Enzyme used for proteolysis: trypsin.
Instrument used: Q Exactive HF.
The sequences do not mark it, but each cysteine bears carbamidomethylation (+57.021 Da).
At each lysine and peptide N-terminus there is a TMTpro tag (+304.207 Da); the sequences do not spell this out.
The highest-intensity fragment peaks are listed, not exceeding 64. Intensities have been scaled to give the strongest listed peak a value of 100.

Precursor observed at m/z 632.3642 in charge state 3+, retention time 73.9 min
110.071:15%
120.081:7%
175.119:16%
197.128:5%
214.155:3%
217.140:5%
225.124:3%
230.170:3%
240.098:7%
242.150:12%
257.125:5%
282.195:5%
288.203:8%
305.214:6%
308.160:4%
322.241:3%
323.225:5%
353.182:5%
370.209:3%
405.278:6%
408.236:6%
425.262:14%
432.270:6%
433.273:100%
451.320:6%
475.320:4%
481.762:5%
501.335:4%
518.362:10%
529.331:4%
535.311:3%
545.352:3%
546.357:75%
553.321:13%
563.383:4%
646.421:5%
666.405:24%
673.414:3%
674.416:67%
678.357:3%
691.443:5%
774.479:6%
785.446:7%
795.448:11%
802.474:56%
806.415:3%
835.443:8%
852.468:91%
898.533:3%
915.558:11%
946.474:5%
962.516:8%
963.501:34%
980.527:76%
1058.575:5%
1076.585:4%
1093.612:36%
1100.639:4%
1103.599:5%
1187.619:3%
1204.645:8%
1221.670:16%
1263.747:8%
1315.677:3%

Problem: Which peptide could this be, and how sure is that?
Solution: QIQQLQGELQHLR (0.99)

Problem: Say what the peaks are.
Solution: 175.119: y1, 288.203: y2, 425.262: y3, 553.321: y4, 666.405: y5, 795.448: y6, 852.468: y7, 980.527: y8, 1093.612: y9, 1221.670: y10, 433.273: b1, 546.357: b2, 674.416: b3, 802.474: b4, 915.558: b5, 1100.639: b7, 408.236: y3-NH3, 535.311: y4-H2O, 835.443: y7-NH3, 962.516: y8-H2O, 963.501: y8-NH3, 481.762: y8-H2O++, 1076.585: y9-NH3, 1204.645: y10-NH3, 529.331: b2-NH3, 785.446: b4-NH3, 898.533: b5-NH3, 405.278: a1, 518.362: a2, 646.421: a3, 774.479: a4, 214.155: int IQ-CO, 242.150: int IQ, 257.125: int QQ, 370.209: int IQQ, 110.071: immonium H, 305.214: whole tag